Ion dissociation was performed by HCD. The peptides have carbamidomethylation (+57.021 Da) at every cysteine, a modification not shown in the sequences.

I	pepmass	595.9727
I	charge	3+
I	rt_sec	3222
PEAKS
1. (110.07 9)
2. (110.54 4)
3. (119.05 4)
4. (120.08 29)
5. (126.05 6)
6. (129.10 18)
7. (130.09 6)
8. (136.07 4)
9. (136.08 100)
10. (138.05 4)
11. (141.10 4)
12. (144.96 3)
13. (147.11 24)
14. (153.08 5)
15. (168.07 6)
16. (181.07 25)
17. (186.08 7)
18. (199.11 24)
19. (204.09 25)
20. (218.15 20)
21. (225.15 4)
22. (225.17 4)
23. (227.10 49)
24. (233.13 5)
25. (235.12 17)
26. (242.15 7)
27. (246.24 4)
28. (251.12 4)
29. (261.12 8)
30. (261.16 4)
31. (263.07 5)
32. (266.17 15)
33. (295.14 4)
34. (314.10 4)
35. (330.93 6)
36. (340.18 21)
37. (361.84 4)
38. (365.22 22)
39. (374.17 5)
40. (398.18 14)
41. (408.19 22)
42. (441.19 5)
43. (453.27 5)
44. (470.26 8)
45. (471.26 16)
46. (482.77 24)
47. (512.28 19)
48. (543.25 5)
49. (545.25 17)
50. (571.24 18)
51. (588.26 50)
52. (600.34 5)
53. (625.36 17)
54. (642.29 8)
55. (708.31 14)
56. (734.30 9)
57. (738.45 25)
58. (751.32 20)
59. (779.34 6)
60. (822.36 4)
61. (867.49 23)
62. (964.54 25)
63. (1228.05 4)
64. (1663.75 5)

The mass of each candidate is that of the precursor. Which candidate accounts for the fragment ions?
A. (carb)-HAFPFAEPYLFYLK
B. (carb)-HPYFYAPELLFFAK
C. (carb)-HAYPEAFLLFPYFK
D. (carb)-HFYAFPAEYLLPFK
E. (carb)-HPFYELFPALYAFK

B. Ion matches (b and y): 2 for A, 14 for B, 2 for C, 2 for D and 4 for E.

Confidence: secure, 99%
Annotation: 136.08: Imm-Y; 588.26: b4+; 227.10: int. PE; 120.08: Imm-F; 964.54: y8+; 738.45: y6+; 181.07: b1+; 147.11: y1+; 199.11: int. PE-CO; 482.77: y8++; 867.49: y7+; 408.19: int. PYF; 365.22: y3+; 340.18: int. PEL; 218.15: y2+; 751.32: b5+; 512.28: y4+; 129.10: y1-H2O+; 625.36: y5+; 110.07: Imm-H; 642.29: int. PYFYA; 261.12: int. PY; 130.09: y1-NH3+; 233.13: int. PY-CO; 453.27: int. PELL; 441.19: b3+; 153.08: a1+; 600.34: int. PELLF; 261.16: int. LF; 295.14: int. FF; 822.36: b6+